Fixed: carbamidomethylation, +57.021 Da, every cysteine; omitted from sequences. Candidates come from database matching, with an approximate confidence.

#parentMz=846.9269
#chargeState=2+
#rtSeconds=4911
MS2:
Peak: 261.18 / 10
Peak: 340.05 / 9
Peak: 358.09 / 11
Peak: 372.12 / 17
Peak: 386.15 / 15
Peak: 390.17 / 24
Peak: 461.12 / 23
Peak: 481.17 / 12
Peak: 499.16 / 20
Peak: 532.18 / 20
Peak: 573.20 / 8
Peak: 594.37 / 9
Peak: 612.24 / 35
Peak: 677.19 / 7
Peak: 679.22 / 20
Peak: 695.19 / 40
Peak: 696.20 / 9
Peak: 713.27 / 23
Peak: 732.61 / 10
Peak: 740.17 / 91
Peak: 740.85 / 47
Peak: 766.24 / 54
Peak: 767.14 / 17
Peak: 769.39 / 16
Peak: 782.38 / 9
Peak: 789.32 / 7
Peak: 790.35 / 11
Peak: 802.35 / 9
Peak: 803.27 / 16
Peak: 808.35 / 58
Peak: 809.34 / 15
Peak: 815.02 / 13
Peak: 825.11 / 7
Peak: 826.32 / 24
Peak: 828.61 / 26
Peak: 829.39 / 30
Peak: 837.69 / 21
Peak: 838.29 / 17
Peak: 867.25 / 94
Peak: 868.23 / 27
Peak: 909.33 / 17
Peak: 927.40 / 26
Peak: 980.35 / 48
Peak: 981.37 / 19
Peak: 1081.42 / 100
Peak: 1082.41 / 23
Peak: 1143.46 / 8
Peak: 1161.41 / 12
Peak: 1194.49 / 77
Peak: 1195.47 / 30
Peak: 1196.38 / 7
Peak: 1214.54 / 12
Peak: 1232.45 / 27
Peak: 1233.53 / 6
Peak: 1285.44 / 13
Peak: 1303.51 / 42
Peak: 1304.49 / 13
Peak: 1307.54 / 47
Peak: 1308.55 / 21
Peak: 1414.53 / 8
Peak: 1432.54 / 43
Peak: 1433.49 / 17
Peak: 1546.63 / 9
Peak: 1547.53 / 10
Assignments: 261.18 [y2], 358.09 [a5], 372.12 [y3-H2O], 386.15 [b5], 390.17 [y3], 461.12 [y4], 481.17 [b6-H2O], 499.16 [b6], 532.18 [y5], 612.24 [b7], 679.22 [y6], 713.27 [b8], 766.24 [y7], 767.14 [y7 13C], 789.32 [y16 2+], 808.35 [b9-H2O], 826.32 [b9], 837.69 [p-H2O 2+], 867.25 [y8], 868.23 [y8 13C], 909.33 [b10-H2O], 927.40 [b10], 980.35 [y9], 981.37 [y9 13C], 1081.42 [y10], 1082.41 [y10 13C], 1143.46 [b12-H2O], 1161.41 [b12], 1194.49 [y11], 1195.47 [y11 13C], 1214.54 [b13-H2O], 1232.45 [b13], 1233.53 [b13 13C], 1285.44 [b14-H2O], 1303.51 [b14], 1304.49 [b14 13C], 1307.54 [y12], 1308.55 [y12 13C], 1414.53 [b15-H2O], 1432.54 [b15], 1433.49 [b15 13C], 1546.63 [b16], 1547.53 [b16 13C]
Top hit: N(+0.98)GGGVILTITSM(+15.99)AAENK - secure
Modifications: deamidation on N1 and oxidation on M12
Bonds covered: 13 of 16
Protein: 7alpha-hydroxysteroid dehydrogenase (hdhA, P0AET9)
Location: 136-152
Precursor neutral mass: 1691.839 Da
Residues whose order the peaks leave open: G2-V5

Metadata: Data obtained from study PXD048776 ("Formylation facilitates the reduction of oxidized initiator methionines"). The sample originates from Escherichia coli. Proteins were subjected to digestion with trypsin. The fragments were produced by CID. Low-resolution MS/MS; allow 0.5 m/z on fragment masses.